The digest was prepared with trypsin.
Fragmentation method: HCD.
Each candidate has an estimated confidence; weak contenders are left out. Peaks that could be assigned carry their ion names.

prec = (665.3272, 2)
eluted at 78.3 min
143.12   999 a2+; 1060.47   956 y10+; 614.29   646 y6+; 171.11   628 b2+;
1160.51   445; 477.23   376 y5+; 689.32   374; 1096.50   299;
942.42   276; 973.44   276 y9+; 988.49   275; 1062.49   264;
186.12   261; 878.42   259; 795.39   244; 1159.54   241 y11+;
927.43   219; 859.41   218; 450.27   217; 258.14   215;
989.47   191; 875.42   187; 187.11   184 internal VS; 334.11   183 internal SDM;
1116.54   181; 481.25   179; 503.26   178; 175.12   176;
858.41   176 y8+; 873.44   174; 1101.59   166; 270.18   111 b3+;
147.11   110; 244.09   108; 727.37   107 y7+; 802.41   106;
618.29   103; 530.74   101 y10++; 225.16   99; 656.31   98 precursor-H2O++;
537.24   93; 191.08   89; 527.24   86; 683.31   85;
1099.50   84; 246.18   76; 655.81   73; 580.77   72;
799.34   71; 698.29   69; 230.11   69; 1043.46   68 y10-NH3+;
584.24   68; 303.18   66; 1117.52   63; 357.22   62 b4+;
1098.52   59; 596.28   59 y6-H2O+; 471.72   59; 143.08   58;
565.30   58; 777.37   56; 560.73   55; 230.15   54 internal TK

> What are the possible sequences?
1. GLVSDMIHGGTKD, very high
Probable second peptide in the scan: AVSMM[+15.9949]ETDGFVK, charge 2, m/z 665.81; its peaks: y1+ (147.11); y2+ (246.18); b3+ (258.14); y4+ (450.27); y7+ (795.39); y8+ (942.42)